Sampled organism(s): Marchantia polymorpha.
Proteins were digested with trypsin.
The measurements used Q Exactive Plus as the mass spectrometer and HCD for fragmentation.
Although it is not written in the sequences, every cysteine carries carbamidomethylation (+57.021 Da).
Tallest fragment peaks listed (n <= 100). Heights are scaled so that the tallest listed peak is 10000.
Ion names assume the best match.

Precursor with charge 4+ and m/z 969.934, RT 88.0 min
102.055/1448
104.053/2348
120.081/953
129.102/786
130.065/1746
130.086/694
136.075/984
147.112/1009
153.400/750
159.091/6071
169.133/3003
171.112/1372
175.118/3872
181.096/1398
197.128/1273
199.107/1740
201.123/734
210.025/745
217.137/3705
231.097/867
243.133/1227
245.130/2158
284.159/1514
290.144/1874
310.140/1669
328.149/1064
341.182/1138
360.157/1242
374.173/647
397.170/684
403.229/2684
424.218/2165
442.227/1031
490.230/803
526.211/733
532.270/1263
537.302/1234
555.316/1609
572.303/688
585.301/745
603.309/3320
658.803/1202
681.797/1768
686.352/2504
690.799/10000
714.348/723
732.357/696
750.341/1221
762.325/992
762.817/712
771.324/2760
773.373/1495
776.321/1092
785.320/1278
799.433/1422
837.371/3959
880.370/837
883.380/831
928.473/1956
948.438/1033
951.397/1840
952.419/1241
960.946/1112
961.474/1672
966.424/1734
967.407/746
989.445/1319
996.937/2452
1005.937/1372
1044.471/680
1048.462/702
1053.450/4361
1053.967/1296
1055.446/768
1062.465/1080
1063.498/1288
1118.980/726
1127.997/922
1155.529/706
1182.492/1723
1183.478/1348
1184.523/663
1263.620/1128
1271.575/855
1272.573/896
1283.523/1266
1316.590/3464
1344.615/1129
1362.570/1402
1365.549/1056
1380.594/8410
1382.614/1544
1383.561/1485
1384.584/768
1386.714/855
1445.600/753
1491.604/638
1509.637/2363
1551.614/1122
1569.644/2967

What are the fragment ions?
690.80 y12++, 1380.59 y12, 159.09 imm(W), 1053.45 y9, 837.37 y7, 175.12 y1, 217.14 a2, 1316.59 y12-CH4SO, 603.31 y5, 169.13 internal PV-CO, 1569.64 b13, 403.23 y3, 996.94 b18-H2O++, 1509.64 y13, 104.05 imm(M), 245.13 b2, 290.14 y2, 951.40 b8, 681.80 y12-H2O++, 199.11 internal PT, 966.42 y8, 1182.49 y10, 310.14 internal EPT-H2O, 555.32 internal PVSGTL, 284.16 internal PVS, 773.37 y7-CH4SO, 1383.56 b12, 102.06 imm(E), 1362.57 y12-H2O, 181.10 internal PT-H2O, 1005.94 b18++, 171.11 internal PT-CO, 989.45 y9-CH4SO, 785.32 b13++, 197.13 internal PV, 1283.52 y11, 532.27 y4, 360.16 b3, 243.13 internal IE, 750.34 y6, 658.80 y12-CH4SO++, 341.18 internal PVSG, 1551.61 b13-H2O, 776.32 b13-H2O++, 1062.47 b19++, 328.15 internal EPT, 1365.55 b12-H2O, 442.23 internal PVSGT, 136.08 imm(Y), 1128.00 b20++, 231.10 internal TE, 880.37 b7, 883.38 b15++, 585.30 y5-H2O, 1118.98 b20-H2O++, 1048.46 b9, 1184.52 b21++, 374.17 internal MIE, 1491.60 y13-H2O

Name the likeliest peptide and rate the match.
LMDYGYHAPTM(+15.99)SWPVSGTLMIEPTESESM(+15.99)AELDR
ID confidence: secure, 99%
Alternative assignments: none close

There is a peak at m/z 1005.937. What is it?
The peak at m/z 1005.937 is b18++: the first 18 residues (LMDYGYHAPTMSWPVSGT), charge 2+.